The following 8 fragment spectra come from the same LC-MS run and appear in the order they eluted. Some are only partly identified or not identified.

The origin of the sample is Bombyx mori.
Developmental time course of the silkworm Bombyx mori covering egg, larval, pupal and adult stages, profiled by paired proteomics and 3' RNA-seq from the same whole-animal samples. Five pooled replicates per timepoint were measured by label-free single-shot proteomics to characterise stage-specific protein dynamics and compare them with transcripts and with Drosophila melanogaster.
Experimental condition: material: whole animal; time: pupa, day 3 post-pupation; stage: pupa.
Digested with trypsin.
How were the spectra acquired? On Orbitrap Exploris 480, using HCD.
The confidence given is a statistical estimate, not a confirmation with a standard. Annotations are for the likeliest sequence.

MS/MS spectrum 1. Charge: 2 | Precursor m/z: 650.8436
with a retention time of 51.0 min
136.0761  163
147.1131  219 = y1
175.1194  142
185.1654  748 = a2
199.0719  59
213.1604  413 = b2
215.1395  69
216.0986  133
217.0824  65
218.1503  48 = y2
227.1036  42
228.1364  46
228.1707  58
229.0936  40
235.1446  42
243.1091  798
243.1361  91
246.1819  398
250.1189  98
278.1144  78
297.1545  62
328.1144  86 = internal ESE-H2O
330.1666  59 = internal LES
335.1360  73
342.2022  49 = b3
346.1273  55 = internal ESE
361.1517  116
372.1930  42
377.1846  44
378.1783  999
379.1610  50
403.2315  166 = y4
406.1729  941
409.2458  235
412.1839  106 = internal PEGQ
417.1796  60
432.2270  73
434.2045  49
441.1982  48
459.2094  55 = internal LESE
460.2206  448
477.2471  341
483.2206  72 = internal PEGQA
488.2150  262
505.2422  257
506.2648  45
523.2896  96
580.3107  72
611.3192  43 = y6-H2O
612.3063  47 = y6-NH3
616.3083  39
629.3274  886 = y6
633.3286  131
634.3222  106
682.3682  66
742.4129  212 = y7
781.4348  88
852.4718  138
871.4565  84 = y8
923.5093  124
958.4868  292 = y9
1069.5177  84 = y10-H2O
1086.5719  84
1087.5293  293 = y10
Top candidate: VLESELPEGQAK as its M+1 isotope - almost certain, 99%
Elemental formula: C56H94N14O21

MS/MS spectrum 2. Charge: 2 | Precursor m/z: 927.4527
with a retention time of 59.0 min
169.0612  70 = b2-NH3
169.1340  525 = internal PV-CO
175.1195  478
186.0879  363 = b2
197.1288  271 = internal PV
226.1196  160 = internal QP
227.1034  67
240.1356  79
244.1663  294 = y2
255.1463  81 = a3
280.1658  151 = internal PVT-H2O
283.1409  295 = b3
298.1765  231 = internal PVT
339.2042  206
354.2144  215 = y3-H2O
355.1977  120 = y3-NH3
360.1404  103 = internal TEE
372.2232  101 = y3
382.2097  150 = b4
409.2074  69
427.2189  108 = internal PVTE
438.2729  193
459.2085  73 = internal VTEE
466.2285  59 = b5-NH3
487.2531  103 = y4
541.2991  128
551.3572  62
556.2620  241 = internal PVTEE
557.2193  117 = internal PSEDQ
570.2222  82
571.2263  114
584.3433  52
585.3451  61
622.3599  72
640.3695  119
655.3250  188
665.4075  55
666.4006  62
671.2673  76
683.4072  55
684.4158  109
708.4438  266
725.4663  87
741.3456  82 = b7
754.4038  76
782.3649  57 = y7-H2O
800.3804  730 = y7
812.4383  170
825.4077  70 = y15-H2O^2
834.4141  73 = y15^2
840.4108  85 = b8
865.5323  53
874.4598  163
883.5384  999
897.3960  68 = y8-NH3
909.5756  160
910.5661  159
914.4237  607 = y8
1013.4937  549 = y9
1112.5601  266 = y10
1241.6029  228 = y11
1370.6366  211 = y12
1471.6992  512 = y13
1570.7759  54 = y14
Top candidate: ANPVTEEVVNPSEDQPK as its M+1 isotope - almost certain, 99%
Elemental formula: C78H125N21O31

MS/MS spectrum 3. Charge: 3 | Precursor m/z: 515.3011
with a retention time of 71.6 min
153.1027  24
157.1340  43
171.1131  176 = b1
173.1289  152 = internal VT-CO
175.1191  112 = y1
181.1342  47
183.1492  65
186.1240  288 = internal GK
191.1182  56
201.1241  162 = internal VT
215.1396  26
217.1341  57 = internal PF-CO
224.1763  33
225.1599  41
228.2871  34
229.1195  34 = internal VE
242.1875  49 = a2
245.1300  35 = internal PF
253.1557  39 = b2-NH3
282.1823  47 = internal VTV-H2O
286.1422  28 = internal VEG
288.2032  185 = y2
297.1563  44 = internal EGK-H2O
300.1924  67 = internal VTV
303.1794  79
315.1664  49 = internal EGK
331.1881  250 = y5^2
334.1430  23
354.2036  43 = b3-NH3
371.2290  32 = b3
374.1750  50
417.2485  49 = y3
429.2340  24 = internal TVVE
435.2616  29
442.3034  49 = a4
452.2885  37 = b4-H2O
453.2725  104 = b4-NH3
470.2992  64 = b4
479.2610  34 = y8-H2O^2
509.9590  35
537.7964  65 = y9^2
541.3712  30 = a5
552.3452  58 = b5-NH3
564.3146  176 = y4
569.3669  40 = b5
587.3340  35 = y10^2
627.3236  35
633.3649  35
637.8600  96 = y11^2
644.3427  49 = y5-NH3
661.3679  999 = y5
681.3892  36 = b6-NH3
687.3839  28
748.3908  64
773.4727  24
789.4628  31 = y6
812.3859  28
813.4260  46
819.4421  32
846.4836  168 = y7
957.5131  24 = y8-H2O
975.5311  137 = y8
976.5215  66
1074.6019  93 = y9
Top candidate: (ac)-KVTVVEGKPFELR - highly likely, 90%
Elemental formula: C71H118N18O20
Error: +2.9 ppm

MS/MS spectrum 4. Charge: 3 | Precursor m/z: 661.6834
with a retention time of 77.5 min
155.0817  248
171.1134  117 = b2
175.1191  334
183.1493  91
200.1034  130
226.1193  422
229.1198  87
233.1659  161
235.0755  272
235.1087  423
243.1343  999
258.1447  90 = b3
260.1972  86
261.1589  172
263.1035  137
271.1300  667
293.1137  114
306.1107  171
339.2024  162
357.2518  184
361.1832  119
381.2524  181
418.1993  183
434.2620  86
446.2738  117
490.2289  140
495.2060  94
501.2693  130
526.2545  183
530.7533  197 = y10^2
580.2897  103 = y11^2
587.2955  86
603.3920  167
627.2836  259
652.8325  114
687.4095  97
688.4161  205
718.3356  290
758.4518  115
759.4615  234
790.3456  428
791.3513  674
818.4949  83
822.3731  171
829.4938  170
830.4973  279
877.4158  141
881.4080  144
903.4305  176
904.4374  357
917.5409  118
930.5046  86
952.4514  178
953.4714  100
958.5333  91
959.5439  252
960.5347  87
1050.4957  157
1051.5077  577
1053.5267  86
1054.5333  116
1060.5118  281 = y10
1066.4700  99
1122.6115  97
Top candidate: GISNPQIIVPSTAHSAFDK as its M+1 isotope - less likely, 30%

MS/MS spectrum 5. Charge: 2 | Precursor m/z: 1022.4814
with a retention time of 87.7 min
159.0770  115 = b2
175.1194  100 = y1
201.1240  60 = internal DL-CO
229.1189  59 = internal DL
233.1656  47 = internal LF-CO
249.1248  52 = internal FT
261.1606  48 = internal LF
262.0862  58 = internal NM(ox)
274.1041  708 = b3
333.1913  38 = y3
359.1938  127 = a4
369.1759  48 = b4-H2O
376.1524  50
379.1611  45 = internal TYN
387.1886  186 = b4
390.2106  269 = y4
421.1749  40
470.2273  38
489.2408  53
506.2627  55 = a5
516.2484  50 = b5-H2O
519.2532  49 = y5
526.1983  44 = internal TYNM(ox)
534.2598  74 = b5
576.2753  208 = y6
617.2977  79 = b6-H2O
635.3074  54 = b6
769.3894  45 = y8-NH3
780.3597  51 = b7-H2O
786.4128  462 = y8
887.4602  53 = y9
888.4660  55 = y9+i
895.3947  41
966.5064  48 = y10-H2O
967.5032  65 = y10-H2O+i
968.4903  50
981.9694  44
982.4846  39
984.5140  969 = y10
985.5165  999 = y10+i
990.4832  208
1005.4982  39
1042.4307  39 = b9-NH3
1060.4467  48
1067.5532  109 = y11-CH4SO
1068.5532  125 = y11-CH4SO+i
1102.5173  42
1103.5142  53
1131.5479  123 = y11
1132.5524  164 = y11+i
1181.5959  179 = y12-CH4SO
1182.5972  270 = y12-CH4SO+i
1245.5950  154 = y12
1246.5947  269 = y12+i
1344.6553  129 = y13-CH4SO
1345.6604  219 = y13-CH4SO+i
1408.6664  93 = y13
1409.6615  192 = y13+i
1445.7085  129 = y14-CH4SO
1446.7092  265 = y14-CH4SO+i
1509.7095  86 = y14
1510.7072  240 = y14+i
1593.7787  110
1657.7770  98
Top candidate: SADLFTYNM(ox)PTPLGEGGTR as its M+1 isotope - highly likely, 95%
Elemental formula: C88H135N23O31S

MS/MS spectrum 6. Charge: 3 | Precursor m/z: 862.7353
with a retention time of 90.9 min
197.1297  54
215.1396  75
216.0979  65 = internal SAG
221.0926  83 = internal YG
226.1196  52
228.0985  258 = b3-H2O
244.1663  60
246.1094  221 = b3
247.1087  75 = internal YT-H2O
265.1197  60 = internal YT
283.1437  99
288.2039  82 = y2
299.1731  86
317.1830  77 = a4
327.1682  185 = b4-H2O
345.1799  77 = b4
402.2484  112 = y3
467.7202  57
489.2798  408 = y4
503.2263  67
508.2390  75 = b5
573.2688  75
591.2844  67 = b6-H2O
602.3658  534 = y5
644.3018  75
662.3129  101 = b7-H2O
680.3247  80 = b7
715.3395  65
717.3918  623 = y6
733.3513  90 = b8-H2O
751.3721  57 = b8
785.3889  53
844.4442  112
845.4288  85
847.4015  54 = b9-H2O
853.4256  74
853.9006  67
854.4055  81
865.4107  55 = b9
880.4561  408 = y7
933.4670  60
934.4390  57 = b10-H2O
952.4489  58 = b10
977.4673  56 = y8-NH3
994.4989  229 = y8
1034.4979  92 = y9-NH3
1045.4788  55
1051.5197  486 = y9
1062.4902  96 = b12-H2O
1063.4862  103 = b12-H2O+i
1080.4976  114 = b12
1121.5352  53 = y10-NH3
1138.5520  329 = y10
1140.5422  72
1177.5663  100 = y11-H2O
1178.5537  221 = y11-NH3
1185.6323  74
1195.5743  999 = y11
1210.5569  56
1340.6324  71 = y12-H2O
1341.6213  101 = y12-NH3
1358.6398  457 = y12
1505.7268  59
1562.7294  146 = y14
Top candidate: TGSVYTAANSAGFYGSGNYDLSNLR as its M+1 isotope - almost certain, 99%
Elemental formula: C112H165N31O40

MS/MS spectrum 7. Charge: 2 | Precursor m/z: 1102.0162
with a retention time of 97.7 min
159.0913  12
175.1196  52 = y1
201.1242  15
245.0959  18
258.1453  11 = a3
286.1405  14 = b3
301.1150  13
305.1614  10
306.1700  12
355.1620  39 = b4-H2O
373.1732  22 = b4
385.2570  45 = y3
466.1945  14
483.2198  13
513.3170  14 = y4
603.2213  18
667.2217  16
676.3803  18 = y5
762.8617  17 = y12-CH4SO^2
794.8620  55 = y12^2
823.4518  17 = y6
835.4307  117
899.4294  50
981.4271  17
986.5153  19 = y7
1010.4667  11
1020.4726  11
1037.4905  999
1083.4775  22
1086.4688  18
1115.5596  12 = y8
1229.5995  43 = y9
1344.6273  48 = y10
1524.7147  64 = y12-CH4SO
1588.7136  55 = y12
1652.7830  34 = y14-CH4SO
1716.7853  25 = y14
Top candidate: GDISIGAPM(ox)N(deam)NEYFYQPLR as its M+1 isotope - highly likely, 85%
Elemental formula: C98H144N24O32S

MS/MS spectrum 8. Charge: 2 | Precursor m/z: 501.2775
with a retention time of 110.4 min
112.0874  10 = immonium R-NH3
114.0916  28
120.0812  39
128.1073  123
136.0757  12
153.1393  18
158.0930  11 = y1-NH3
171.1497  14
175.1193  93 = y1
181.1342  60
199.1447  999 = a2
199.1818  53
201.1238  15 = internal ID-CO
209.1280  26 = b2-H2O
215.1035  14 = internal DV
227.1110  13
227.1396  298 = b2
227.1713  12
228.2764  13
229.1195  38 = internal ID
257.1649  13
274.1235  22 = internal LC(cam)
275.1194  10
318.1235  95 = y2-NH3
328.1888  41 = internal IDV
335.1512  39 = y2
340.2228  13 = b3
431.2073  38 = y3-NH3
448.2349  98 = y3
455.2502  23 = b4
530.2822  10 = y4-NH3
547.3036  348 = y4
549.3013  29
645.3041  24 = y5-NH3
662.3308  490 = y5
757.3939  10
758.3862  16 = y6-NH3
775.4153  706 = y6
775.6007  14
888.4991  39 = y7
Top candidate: (ac)-AIIDVLC(cam)R - highly likely, 85%
Elemental formula: C43H76N12O13S
Error: +2.9 ppm